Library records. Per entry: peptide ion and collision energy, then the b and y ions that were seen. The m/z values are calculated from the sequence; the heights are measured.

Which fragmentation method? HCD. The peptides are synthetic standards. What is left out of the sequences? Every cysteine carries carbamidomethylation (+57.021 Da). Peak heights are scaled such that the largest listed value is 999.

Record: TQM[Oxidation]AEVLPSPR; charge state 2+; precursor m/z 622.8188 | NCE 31
175.119 999 y1
230.114 680 b2
272.172 262 y2
285.174 12 y5++
359.204 103 y3
377.149 214 b3
448.186 126 b4
456.257 744 y4
569.341 338 y5
572.295 64 y10++
577.229 175 b5
668.409 337 y6
676.297 61 b6
789.381 24 b7
797.452 347 y7
868.489 452 y8
973.466 31 b9
1015.524 442 y9
1143.583 7 y10

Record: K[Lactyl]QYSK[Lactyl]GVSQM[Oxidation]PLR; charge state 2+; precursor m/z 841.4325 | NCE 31
175.119 142 y1
288.203 6 y2
329.182 999 b2
385.256 310 y3
468.245 9 b7++
492.245 367 b3
532.291 102 y4
552.298 55 y9++
579.277 120 b4
595.814 14 y10++
660.350 54 y5
677.345 26 y11++
697.835 13 b11++
741.375 13 y12++
747.382 369 y6
779.393 55 b5
836.415 38 b6
846.450 73 y7
903.472 493 y8
935.483 44 b7
1022.515 10 b8
1103.588 160 y9
1150.574 9 b9
1190.620 241 y10
1297.609 3 b10
1353.683 335 y11
1481.742 20 y12

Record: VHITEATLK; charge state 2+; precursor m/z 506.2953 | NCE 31
147.113 999 y1
237.135 860 b2
260.197 70 y2
350.219 194 b3
361.245 75 y3
432.282 65 y4
451.266 29 b4
456.761 592 y8++
561.324 75 y5
580.309 34 b5
651.346 42 b6
662.372 400 y6
752.394 57 b7
775.456 870 y7
912.515 4 y8

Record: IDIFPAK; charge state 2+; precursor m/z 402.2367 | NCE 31
147.113 143 y1
218.150 76 y2
229.118 402 b2
231.639 4 y4++
288.181 11 y5++
315.203 999 y3
342.202 41 b3
462.271 326 y4
489.271 24 b4
575.355 391 y5
690.382 677 y6

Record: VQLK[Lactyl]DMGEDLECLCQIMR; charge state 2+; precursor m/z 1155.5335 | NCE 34
175.119 321 y1
228.134 999 b2
306.159 159 y2
341.218 259 b3
419.243 122 y3
547.302 143 y4
656.361 66 b5
1337.601 161 y10
1769.733 264 y14

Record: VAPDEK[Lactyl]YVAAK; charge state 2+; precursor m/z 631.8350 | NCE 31
147.113 324 y1
171.113 211 b2
218.150 139 y2
268.166 4 b3
289.187 175 y3
376.221 11 y6++
388.255 67 y4
438.211 14 b7++
546.782 999 y9++
551.319 67 y5
582.301 129 y10++
751.435 74 y6
875.415 106 b7
880.477 83 y7
974.483 2 b8
995.504 206 y8
1092.557 244 y9
1163.594 17 y10

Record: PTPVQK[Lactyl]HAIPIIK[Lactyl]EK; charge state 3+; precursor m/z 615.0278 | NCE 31
147.113 533 y1
199.108 867 b2
276.155 170 y2
395.229 5 b4
400.250 265 y6++
430.735 95 b7++
466.253 206 b8++
476.271 249 y3
522.795 65 b9++
523.287 29 b5
560.840 23 y9++
589.356 284 y4
627.864 7 b11++
660.898 69 y10++
702.440 34 y5
723.404 23 b6
724.927 48 y11++
774.461 84 y12++
784.464 10 b13++
799.492 999 y6
822.988 948 y13++
860.462 59 b7
873.512 229 y14++
931.500 587 b8
983.614 124 y8
1044.584 34 b9
1120.672 132 y9
1254.720 7 b11
1320.789 5 y10
1448.847 9 y11
1547.916 5 y12

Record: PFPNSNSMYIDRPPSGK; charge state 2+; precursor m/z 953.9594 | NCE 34
147.113 673 y1
245.128 758 b2
641.373 999 y6
756.400 549 y7
831.899 738 y15++
869.484 617 y8
1032.547 991 y9
1163.588 634 y10

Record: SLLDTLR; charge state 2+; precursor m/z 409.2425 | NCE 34
175.119 579 y1
201.123 255 b2
288.203 69 y2
389.251 569 y3
504.278 587 y4
617.362 999 y5

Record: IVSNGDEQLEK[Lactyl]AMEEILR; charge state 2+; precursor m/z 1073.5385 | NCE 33
175.119 999 y1
213.160 196 b2
401.287 166 y3
530.330 164 y4
659.372 209 y5
790.413 425 y6
861.450 687 y7
1016.996 201 y17++
1061.566 508 y8
1085.511 202 b10
1190.609 790 y9
1303.693 579 y10
1431.751 475 y11
1933.917 171 y16